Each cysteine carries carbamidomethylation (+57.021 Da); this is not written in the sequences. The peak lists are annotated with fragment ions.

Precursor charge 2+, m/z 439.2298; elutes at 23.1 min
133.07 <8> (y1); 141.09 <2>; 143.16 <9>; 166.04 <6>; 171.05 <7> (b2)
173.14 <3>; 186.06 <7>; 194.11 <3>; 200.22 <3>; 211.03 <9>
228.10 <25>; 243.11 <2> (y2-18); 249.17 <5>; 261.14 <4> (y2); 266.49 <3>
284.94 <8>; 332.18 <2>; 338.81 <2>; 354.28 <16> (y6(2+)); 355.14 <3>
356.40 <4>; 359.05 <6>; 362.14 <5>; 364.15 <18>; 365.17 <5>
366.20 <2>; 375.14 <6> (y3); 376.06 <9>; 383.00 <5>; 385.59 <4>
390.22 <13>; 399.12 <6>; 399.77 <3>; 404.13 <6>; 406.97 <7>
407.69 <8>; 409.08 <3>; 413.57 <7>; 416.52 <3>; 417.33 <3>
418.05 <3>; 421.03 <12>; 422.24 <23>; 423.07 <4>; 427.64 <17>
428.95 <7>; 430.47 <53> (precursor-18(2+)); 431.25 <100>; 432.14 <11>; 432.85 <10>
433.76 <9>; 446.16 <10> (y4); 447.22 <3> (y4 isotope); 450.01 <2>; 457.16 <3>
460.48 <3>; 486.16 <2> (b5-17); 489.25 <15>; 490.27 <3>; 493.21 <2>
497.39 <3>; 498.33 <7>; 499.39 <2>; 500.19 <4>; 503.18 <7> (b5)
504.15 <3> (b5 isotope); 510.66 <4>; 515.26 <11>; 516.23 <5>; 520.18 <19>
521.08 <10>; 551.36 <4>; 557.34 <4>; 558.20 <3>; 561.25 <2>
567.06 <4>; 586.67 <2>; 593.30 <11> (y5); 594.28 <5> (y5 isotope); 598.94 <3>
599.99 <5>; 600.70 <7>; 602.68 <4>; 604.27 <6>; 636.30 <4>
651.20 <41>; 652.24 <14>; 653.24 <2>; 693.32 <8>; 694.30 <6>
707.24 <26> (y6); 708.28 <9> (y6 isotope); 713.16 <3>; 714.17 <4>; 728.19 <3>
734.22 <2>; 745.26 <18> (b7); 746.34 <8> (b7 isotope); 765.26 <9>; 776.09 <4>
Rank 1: GINFANKN, probability 0.99
Modified residues: none
Calculated monoisotopic mass: 876.4454 Da
Precursor error: -0.4 ppm
Bonds covered: 6 of 7
Precursor neutral mass: 876.445 Da
Order not shown by the fragments: G1-I2

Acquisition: The digesting enzyme was trypsin. Fragmented using CID. The fragment scans are low resolution (about ±0.5 m/z).